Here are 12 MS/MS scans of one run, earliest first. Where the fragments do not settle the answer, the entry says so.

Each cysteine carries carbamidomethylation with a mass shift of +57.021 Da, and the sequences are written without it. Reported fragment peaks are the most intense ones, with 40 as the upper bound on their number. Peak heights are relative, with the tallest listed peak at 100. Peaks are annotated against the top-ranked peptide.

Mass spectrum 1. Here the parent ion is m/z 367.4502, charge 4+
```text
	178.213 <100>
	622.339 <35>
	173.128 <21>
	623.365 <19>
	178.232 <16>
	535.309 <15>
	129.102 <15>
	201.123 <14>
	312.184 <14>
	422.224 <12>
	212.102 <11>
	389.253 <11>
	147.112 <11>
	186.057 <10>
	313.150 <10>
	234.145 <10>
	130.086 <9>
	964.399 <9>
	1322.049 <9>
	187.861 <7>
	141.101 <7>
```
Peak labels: 147.112 = y1+ +K | 389.253 = y2+ +K(gg) | 623.365 = y4+ +PH | 312.184 = y4++ | 201.123 = b2+ +LS | 129.102 = y1-H2O+ | 130.086 = y1-NH3+ | 173.128 = a2+ | 313.150 = internal PNT
Rank 1: LSPNTMVTPHK(gg)K
Confidence: good
Chemical formula: C63H107N19O19S | Bonds covered: 4 of 11

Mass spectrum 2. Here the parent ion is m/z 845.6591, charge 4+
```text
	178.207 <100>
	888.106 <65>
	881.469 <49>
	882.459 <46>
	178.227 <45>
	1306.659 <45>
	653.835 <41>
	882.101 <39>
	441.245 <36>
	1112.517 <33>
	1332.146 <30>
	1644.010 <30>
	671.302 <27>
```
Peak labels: 881.469 = y8+ | 441.245 = y8++ | 1306.659 = y12+ | 653.835 = y12++ | 888.106 = y25+++
Rank 1: EEASTSLPTK(gg)PTQGASSASEPQEAPPKPAEDK
Confidence: tentative

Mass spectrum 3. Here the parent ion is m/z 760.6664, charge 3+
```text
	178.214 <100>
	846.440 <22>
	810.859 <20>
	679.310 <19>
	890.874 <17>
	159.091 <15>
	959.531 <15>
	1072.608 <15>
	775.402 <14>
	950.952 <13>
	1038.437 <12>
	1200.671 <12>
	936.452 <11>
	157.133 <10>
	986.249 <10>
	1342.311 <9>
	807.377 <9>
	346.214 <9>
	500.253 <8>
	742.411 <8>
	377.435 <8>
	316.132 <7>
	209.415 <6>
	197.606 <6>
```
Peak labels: 679.310 = y7+ | 807.377 = y8+ +Q | 1038.437 = y10+ +CA | 810.859 = y14++ | 890.874 = y15++ +C | 500.253 = b4+ | 157.133 = a2+ | 159.091 = imm W
Rank 1: IAWECPEK(gg)NCAQGEGSMAK
Confidence: good
Chemical formula: C93H146N28O33S3 | Bonds covered: 5 of 18

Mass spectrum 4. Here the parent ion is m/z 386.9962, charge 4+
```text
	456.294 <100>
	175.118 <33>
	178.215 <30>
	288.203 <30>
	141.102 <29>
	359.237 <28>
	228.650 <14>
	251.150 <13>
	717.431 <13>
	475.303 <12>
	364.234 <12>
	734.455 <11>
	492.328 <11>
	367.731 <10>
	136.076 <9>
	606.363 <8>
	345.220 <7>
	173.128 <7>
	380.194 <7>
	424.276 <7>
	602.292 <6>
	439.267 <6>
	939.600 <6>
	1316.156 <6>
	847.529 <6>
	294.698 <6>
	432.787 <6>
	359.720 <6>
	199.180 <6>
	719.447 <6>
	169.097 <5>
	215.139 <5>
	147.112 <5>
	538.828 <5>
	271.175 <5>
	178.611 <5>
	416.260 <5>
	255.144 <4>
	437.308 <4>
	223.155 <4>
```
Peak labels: 175.118 = y1+ +R | 288.203 = y2+ +I | 359.237 = y3+ +A | 456.294 = y4+ +P | 228.650 = y4++ | 271.175 = y6+++ +IK(gg) | 492.328 = b4+ | 734.455 = b6+ +LE | 367.731 = b6++ | 424.276 = b7++ +I | 439.267 = y4-NH3+ | 475.303 = b4-NH3+ | 294.698 = b5-NH3++ | 717.431 = b6-NH3+ | 141.102 = internal PA-CO | 169.097 = internal PA | 223.155 = internal IH-CO | 251.150 = internal IH | 364.234 = internal LIH | 380.194 = internal HLE
Rank 1: KLIHLEIK(gg)PAIR
Confidence: firm
Chemical formula: C71H125N21O17 | Bonds covered: 7 of 11

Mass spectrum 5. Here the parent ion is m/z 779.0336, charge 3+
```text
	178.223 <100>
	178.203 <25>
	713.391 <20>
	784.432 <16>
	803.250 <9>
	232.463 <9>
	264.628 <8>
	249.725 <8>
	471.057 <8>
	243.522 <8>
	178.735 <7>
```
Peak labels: 713.391 = y6+ | 784.432 = y7+ +A
Rank 1: K(gg)AYSFCGTVEYMAPEVVNR
Confidence: tentative

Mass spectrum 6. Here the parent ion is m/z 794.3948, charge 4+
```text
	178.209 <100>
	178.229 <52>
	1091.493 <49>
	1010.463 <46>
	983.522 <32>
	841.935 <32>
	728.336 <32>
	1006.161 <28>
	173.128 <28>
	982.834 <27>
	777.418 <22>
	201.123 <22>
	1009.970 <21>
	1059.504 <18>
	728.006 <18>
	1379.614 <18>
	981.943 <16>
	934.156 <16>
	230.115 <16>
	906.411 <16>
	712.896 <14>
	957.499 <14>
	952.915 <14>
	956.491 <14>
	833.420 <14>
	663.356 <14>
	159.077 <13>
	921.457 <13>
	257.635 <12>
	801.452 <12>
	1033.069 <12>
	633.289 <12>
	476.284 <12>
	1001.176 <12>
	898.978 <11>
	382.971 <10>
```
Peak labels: 476.284 = y3+ +K(gg)SK | 663.356 = y10++ | 712.896 = y11++ +V | 777.418 = y12++ +E | 841.935 = y13++ +E | 1006.161 = y24+++ | 159.077 = b2+ +SA | 230.115 = b3+ +A | 1379.614 = b12+ | 801.452 = y6-NH3+ | 833.420 = y13-NH3++
Rank 1: SAAYERLENTEDIEEVEQHIQTIK(gg)SK
Confidence: tentative
Other candidates: SAAYERLENTEDIEEVEQHIQTIKSK(gg) (speculative)
Positional isomers that this scan does not fully resolve.

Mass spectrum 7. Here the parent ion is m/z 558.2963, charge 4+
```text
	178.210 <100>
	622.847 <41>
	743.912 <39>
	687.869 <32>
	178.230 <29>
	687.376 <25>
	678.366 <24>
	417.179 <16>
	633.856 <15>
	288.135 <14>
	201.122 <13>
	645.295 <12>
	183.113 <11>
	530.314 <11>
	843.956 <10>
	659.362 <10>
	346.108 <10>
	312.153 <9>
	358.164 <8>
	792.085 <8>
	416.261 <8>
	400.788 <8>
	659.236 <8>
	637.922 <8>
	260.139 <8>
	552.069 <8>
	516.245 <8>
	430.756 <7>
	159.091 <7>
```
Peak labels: 622.847 = y10++ | 687.376 = y11++ +E | 743.912 = y12++ +L | 516.245 = b4+ | 645.295 = b5+ +E | 678.366 = y11-H2O++ | 312.153 = b3-H2O+ | 201.122 = a2+ | 358.164 = internal EVE | 417.179 = internal TWE | 159.091 = imm W
Rank 1: EVTWEVLEGEVEKEALK(gg)K
Confidence: tentative
Other candidates: EVTWEVLEGEVEK(gg)EALKK (tentative); EVTWEVLEGEVEKEALKK(gg) (speculative)
Positional isomers that this scan does not fully resolve.

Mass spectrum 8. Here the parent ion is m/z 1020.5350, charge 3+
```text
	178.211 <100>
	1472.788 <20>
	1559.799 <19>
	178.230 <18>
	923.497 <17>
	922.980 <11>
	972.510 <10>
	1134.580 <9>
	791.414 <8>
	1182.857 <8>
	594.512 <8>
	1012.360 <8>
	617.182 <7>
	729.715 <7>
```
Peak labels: 791.414 = y6+ | 1134.580 = y9+ +ELT | 1472.788 = y12+ +PLQ | 1559.799 = y13+ +S
Rank 1: K(gg)IEQDTDTKITISPLQELTLYNPER
Confidence: speculative
Other candidates: KIEQDTDTK(gg)ITISPLQELTLYNPER (speculative)
Positional isomers that this scan does not fully resolve.

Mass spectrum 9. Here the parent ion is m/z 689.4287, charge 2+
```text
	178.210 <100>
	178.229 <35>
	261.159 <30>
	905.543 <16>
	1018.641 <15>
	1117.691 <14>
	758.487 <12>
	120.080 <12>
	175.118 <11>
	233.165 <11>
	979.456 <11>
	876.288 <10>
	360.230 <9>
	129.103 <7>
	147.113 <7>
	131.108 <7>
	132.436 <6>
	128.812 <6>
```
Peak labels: 147.113 = y1+ +K | 758.487 = y7+ | 905.543 = y8+ +F | 1018.641 = y9+ +L | 1117.691 = y10+ +V | 261.159 = b2+ +LF | 360.230 = b3+ +V | 129.103 = y1-H2O+ | 233.165 = a2+ | 120.080 = imm F
Rank 1: LFVLFGAEILKK
Confidence: good
Chemical formula: C69H112N14O15 | Bonds covered: 5 of 11

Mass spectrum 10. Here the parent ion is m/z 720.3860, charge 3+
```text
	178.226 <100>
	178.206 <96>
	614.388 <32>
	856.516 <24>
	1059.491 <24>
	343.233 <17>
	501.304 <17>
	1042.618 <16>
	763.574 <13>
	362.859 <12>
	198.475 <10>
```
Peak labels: 343.233 = y3+ +PVK | 501.304 = y5+ +GT | 614.388 = y6+ +I | 856.516 = y7+ +K(gg) | 1059.491 = b9+
Rank 1: (pyro)-QAYVDKLEELMK(gg)IGTPVK
Confidence: good
Chemical formula: C97H159N23O30S | Bonds covered: 5 of 17

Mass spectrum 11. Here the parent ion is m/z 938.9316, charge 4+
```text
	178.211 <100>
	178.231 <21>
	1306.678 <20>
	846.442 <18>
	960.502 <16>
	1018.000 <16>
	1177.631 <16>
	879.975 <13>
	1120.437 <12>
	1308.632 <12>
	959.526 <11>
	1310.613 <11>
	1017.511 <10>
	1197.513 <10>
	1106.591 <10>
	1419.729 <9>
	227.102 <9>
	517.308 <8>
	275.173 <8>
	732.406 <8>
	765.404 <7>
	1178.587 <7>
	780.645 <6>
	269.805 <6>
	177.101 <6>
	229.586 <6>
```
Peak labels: 275.173 = y3+ +AGK | 517.308 = y4+ +K(gg) | 732.406 = y6+ +SQ | 846.442 = y7+ +N | 959.526 = y8+ +L | 1106.591 = y9+ +F | 1177.631 = y10+ +A | 1306.678 = y11+ +E | 879.975 = y15++ | 1017.511 = y17++ +DC | 1308.632 = y22++ | 1120.437 = b10-NH3+ | 177.101 = a2+ | 227.102 = internal EP
Rank 1: GFTDADNTWEPEENLDCPELIEAFLNSQK(gg)AGK
Confidence: good
Chemical formula: C162H242N42O59S | Bonds covered: 11 of 31

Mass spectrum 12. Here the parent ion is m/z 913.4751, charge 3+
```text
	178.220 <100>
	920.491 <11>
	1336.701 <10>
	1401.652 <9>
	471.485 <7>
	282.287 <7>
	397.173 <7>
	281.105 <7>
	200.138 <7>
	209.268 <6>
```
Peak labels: 920.491 = y8+ | 1336.701 = y12+ | 200.138 = a2+
Rank 1: NLDFQK(gg)TVQLTSSELESTLETLK
Confidence: tentative

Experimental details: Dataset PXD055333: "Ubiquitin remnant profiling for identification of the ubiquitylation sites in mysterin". Origin (species): Homo sapiens. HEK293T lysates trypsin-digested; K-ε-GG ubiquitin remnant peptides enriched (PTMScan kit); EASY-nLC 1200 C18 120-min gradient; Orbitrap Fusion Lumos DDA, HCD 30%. Sample details: strain: HEK293T; material: cells; genotype: mysterin ATPase mutant (K2426A/K2775A) overexpression; extract: K-ε-GG ubiquitin remnant peptide enrichment. Cleavage enzyme: trypsin. Acquisition: HCD on Orbitrap Fusion Lumos.